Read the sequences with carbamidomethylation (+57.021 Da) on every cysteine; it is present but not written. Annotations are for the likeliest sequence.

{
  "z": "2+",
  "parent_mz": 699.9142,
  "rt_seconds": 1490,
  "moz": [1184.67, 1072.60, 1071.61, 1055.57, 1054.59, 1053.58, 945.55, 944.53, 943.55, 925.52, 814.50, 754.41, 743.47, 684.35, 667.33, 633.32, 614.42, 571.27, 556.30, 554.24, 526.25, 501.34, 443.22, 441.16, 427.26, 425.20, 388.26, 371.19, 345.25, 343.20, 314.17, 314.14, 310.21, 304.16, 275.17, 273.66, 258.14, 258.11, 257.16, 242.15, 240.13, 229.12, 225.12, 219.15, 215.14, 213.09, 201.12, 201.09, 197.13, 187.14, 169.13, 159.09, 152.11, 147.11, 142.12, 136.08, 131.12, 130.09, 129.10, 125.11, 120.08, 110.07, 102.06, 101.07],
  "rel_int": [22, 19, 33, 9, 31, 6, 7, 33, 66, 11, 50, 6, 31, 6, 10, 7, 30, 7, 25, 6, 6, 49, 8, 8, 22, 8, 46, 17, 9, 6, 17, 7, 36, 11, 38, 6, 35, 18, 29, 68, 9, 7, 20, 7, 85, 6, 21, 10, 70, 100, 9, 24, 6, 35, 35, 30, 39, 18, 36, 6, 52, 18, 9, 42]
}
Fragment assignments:
147.11	y(1)
275.17	y(2)
388.26	y(3)
501.34	y(4)
614.42	y(5)
743.47	y(6)
814.50	y(7)
943.55	y(8)
1071.61	y(9)
1184.67	y(10)
215.14	b(2)
129.10	y(1)-H2O
130.09	y(1)-NH3
257.16	y(2)-H2O
258.14	y(2)-NH3
925.52	y(8)-H2O
1053.58	y(9)-H2O
1054.59	y(9)-NH3
197.13	b(2)-H2O
310.21	b(3)-H2O
187.14	a(2)
201.09	internal EA
242.15	internal LQ
258.11	internal QE
314.17	internal AEI
343.20	internal TLQ
371.19	internal LQE
427.26	internal AEIL
443.22	internal EAEI
101.07	imm(Q)
102.06	imm(E)
Peptide call: LTLQEAEILIQK
P(correct): 0.99
PTMs: none | Elemental formula: C63H111N15O20 | Monoisotopic mass: 1397.8130 Da | Share of listed intensity explained: 69% | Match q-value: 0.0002 | Neutral mass: 1397.814 Da | Order not shown by the fragments: L1-T2

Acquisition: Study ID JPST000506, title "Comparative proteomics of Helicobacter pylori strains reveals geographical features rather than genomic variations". The sample: organism: Helicobacter pylori. Digestion enzyme: trypsin.